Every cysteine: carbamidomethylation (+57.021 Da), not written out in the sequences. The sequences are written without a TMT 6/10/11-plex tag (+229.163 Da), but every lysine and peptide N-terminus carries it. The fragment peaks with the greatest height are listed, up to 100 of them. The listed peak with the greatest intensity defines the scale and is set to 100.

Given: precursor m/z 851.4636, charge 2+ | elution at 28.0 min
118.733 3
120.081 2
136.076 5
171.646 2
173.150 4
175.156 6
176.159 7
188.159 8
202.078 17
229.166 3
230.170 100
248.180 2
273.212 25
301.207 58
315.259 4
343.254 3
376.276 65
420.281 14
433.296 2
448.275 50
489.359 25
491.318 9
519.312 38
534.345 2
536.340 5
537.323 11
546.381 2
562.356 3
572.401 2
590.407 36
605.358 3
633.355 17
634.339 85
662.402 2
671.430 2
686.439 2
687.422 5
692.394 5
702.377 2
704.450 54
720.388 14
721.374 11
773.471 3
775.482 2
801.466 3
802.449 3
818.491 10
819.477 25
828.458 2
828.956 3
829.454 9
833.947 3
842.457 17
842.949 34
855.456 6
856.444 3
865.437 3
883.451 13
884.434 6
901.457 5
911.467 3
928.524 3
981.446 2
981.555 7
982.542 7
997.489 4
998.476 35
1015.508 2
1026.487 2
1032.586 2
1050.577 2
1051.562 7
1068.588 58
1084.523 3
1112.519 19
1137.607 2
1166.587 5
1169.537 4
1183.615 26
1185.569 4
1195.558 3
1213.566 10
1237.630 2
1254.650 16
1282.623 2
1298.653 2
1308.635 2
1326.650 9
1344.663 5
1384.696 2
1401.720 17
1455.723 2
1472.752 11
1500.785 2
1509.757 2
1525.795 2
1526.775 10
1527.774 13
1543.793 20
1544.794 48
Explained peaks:
- 230.170: tag ion
- 376.276: y1+
- 301.207: b1+
- 704.450: y4+
- 448.275: b2+
- 519.312: b3+
- 590.407: y3+
- 998.476: b7+
- 842.949: parent-NH3++
- 1183.615: y8+
- 273.212: a1+
- 819.477: y5+
- 489.359: y2+
- 1112.519: b8+
- 633.355: b4+
- 1401.720: y10+
- 842.457: parent-H2O++
- 1254.650: y9+
- 420.281: a2+
- 720.388: b5+
- 883.451: b6+
- 1213.566: b9+
- 1326.650: b10+
- 491.318: a3+
- 982.542: y6+
- 1051.562: y7-H2O+
- 855.456: a6+
- 687.422: y4-NH3+
- 136.076: immonium Y
- 1166.587: y8-NH3+
- 692.394: a5+
- 1185.569: a9+
- 605.358: a4+
- 1195.558: b9-H2O+
- 802.449: y5-NH3+
- 865.437: b6-H2O+
- 1084.523: a8+
- 801.466: y5-H2O+
- 1298.653: a10+
- 686.439: y4-H2O+
- 1237.630: y9-NH3+
- 702.377: b5-H2O+
- 1308.635: b10-H2O+
- 1384.696: y10-NH3+
- 120.081: immonium F
- 572.401: y3-H2O+
- 981.446: b7-NH3+
What it could be:
1. AFANSYN(+0.98)NTLK - 99%
Modified residues: deamidation on N7 | Formula: C71[13C]8H122N16[15N]2O23 | Theoretical neutral mass: 1700.9139 Da | Precursor error: -0.8 ppm | Intensity explained: 65% | Bond coverage: 10 of 10

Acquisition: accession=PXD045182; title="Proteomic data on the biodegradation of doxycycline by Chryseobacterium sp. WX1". Sample: Chryseobacterium sp. P567. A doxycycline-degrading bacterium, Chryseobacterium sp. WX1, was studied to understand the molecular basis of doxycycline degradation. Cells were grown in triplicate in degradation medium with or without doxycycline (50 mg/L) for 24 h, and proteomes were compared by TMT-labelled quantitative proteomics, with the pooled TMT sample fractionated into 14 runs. The sample: strain: WX1; material: cells; time: 24 h; medium: doxycycline degradation medium. The peptides come from proteins digested with trypsin. For these measurements the instrument was Orbitrap Exploris 480 and fragmentation was done by HCD.